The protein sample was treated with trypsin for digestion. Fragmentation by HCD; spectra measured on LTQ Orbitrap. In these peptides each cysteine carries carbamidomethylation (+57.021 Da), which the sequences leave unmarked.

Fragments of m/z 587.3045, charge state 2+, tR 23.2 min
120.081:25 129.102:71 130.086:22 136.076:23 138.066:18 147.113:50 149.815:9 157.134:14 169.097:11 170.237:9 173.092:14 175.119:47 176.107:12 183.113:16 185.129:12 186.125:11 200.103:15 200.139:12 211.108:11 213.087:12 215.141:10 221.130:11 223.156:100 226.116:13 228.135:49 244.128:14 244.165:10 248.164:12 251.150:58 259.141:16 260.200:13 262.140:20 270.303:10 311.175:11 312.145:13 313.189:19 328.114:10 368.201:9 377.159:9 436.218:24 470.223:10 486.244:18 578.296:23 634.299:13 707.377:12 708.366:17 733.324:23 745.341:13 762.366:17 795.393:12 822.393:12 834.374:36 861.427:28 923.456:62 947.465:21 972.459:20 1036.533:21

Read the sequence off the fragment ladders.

The neutral mass calculated from the precursor m/z 587.3045 and charge 2+ is 1172.594 Da.

y ions: C-terminus first, starting mass water plus a proton (19.018):
y1 147.113: +128.095 = K
y2 248.164: +101.051 = T
y4 436.218: +188.054 = possibly G + M (order not shown)
y(n) 707.377: +271.159 = a gap that this step does not resolve
y(n) 822.393: +115.016 = D
y(n) 923.456: +101.063 = T
y(n) 1036.533: +113.077 = L/I
MH+ - last y ion: 137.07 = H

The b series is read from the N-terminus and starts from a proton (1.007):
b2 251.150: +250.143 = possibly H + L/I (order not shown)
b(n) 795.393: +544.243 = a gap that this step does not resolve
End of the b ladder to MH+ - H2O: 360.20 = a gap that this step does not resolve

From b 795.393, y 436.218 and the neutral mass: 57.00 = G
From b 795.393, y 248.164 and the neutral mass: 131.05 = M

So far the sequence reads HLTD[271.159 Da]GMTK, with masses in place of the unread parts. L stands for leucine or isoleucine, which have the same mass.

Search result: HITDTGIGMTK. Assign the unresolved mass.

271.159 = TGI (calculated 271.153)
Total: 1172.586 Da calculated, 1172.594 Da from the precursor.

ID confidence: near certain
Annotation: a2+ (223.156), y1-H2O+ (129.102), y9+ (923.456), b2+ (251.150), y1+ (147.113), int GIG (228.135), y4+ (436.218), precursor-H2O++ (578.296), y1-NH3+ (130.086), y10+ (1036.533), y2+ (248.164), b8+ (795.393), y7+ (707.377), y8+ (822.393)